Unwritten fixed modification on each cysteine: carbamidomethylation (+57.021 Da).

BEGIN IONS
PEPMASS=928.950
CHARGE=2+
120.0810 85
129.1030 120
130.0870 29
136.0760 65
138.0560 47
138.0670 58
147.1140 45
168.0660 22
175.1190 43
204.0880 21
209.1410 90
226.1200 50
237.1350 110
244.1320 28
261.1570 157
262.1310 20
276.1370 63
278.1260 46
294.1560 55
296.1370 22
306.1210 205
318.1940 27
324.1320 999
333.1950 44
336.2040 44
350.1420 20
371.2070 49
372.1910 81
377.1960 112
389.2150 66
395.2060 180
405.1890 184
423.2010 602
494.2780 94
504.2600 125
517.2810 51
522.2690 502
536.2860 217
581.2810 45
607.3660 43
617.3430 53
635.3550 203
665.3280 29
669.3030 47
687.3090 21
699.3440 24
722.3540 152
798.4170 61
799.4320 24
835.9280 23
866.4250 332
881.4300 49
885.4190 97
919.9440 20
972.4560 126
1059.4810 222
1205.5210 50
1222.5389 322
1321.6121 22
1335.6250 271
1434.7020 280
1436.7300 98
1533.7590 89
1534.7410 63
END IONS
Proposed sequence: EGHVVIYSSYGEFQNK
Match confidence: 0.99
Modified residues: none; Backbone bonds with an ion: 14 of 15; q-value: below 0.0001
Peak identities: {"imm F": 120.0810, "y1-H2O": 129.1030, "y1-NH3": 130.0870, "imm Y": 136.0760, "y1": 147.1140, "int(HV-CO)": 209.1410, "int(HV)": 237.1350, "y2-NH3": 244.1320, "y2": 261.1570, "int(FQ)": 276.1370, "int(GHV)": 294.1560, "a3": 296.1370, "b3-H2O": 306.1210, "b3": 324.1320, "int(HVV)": 336.2040, "y3-H2O": 371.2070, "y3-NH3": 372.1910, "y3": 389.2150, "a4": 395.2060, "b4-H2O": 405.1890, "b4": 423.2010, "a5": 494.2780, "b5-H2O": 504.2600, "b5": 522.2690, "y4": 536.2860, "b6-H2O": 617.3430, "b6": 635.3550, "y5": 665.3280, "y6": 722.3540, "b7": 798.4170, "y14^2+": 835.9280, "y7": 885.4190, "parent-H2O^2+": 919.9440, "y8": 972.4560, "y9": 1059.4810, "y10-NH3": 1205.5210, "y10": 1222.5389, "b12": 1321.6121, "y11": 1335.6250, "y12": 1434.7020, "y13": 1533.7590}

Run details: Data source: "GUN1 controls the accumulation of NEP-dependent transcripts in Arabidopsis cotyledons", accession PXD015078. Sample organism: Arabidopsis thaliana. Sample details: strain: Col-0; genotype: wild type; material: seedlings (cotyledons); treatment: lincomycin; time: 6 days after sowing; extract: soluble protein fraction. Enzyme used for proteolysis: trypsin. The instrument used was Q Exactive.